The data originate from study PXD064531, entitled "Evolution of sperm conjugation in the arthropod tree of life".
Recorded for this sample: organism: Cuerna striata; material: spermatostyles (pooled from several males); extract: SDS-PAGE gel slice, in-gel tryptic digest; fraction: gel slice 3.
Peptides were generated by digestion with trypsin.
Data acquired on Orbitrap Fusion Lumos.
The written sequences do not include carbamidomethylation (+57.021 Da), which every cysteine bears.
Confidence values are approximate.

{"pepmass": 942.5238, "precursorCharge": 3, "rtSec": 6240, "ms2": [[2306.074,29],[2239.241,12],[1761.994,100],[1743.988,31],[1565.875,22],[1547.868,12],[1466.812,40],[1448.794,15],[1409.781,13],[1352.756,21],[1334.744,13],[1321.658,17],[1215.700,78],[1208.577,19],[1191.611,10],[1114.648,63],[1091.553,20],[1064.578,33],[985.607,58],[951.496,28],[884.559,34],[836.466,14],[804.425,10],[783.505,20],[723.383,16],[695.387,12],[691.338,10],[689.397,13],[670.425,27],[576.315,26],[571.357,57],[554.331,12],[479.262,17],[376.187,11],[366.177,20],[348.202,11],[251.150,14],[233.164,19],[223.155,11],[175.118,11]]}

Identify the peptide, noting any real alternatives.
FIDPIHIN(deam)IPVVGGHTETTIVPLVSR
Confidence: 99%

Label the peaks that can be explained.
ion	m/z
y1	175.118
y5	571.357
y6	670.425
y7	783.505
y8	884.559
y9	985.607
y10	1114.648
y11	1215.700
y12	1352.756
y13	1409.781
y15	1565.875
y17	1761.994
b3	376.187
b6	723.383
b7	836.466
b8	951.496
b9	1064.578
y5-NH3	554.331
y12-H2O	1334.744
y14-H2O	1448.794
y15-H2O	1547.868
y17-H2O	1743.988
a2	233.164
a6	695.387
internal-IH-CO	223.155
internal-IH	251.150
internal-PIH	348.202
internal-HIN(deam)	366.177
internal-IHIN(deam)	479.262
internal-PIHIN(deam)	576.315
internal-PIHIN(deam)I	689.397

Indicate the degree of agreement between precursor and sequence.
The calculated value is m/z 942.5235, and the resulting error is +0.3 ppm.